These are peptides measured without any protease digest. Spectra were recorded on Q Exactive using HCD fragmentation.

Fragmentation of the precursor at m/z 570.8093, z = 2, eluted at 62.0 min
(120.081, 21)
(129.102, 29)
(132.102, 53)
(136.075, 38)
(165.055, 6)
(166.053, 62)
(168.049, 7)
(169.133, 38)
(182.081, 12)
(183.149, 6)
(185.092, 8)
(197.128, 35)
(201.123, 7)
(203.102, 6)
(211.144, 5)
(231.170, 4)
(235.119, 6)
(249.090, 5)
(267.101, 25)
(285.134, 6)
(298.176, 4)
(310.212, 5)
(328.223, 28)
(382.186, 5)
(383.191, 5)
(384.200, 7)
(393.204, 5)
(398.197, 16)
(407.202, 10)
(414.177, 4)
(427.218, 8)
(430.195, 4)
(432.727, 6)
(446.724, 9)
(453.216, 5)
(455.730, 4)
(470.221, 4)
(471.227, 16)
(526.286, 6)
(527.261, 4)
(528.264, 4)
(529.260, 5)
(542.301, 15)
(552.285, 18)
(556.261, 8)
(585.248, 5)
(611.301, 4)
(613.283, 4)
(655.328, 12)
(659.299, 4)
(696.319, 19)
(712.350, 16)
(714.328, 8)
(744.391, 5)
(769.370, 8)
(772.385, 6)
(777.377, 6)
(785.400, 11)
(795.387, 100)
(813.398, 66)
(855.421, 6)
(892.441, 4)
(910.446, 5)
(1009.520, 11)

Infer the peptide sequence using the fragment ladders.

The 2+ precursor ion, m/z 570.8093, has neutral mass 1139.604 Da.

Starting from water plus a proton (19.018), the y series reads from the C-terminus:
y1 132.102: +113.084 = L/I
y2 231.170: +99.068 = V
y3 328.223: +97.053 = P
Subtracting the last y ion from MH+: 812.39 = an open gap

Starting from a proton (1.007), the b series reads from the N-terminus:
b2 197.128: +196.121 = possibly P + V (order not shown)
b3 310.212: +113.084 = L/I
b5 526.286: +216.074 = possibly C + L/I, or D + T, or E + S (order not shown)
b6 655.328: +129.042 = E
b7 712.350: +57.022 = G
b8 813.398: +101.048 = T
b9 910.446: +97.048 = P
b10 1009.520: +99.074 = V
MH+ minus water minus the last b ion: 113.08 = L/I

These singly charged ions give only part of the sequence: <196.121>L<216.074>EGTPVL. L stands for leucine or isoleucine, which have the same mass.

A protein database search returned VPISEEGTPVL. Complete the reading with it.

VP weighs 196.121, for the gap of 196.121.
SE weighs 216.075, for the gap of 216.074.
The whole peptide comes to 1139.607 Da, against 1139.604 measured.

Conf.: 0.98
Fragment assignments: 795.387 [b8-H2O] | 813.398 [b8] | 132.102 [y1] | 169.133 [a2] | 197.128 [b2] | 328.223 [y3] | 712.350 [b7] | 655.328 [b6] | 785.400 [a8] | 1009.520 [b10] | 556.261 [internal-PISEE] | 427.218 [internal-PISE] | 201.123 [internal-IS] | 526.286 [b5] | 183.149 [internal-PI-CO] | 310.212 [b3] | 910.446 [b9] | 211.144 [internal-PI] | 892.441 [b9-H2O] | 298.176 [internal-PIS] | 231.170 [y2] | 613.283 [internal-PISEEG]